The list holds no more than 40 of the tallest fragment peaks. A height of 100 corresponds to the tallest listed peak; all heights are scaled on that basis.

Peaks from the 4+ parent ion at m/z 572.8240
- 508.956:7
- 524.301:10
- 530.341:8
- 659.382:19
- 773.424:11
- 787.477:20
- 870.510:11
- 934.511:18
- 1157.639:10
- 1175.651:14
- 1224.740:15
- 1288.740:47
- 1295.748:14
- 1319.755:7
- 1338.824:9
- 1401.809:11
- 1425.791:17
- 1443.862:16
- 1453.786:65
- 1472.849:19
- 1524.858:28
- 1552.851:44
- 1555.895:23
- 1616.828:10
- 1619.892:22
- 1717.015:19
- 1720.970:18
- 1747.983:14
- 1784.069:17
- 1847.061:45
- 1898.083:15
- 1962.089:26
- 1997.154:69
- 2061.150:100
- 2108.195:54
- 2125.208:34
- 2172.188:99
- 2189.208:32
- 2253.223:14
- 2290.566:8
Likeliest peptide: VQVVVTVLDYDKLGKNEAIGK, 0.60
Neutral mass: 2287.267 Da
Annotated peaks: y_18 = 1962.089 | y_19 = 2061.150 | y_20 = 2189.208 | b_13 = 1472.849 | y_14-H2O^2+ = 773.424 | y_20-NH3 = 2172.188

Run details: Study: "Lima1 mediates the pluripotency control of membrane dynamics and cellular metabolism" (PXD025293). Species of origin: Mus musculus. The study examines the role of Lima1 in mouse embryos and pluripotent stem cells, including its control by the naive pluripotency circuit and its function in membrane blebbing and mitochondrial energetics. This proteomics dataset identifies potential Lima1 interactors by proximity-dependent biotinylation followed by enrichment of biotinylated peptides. Conditions of this sample: treatment: proximity-dependent biotinylation of Lima1 interactors; extract: anti-biotin antibody enrichment of biotinylated peptides. Protease used: trypsin. Measured on timsTOF Pro. The peak lists were processed by MaxQuant, which moves fragments of known charge to their 1+ m/z.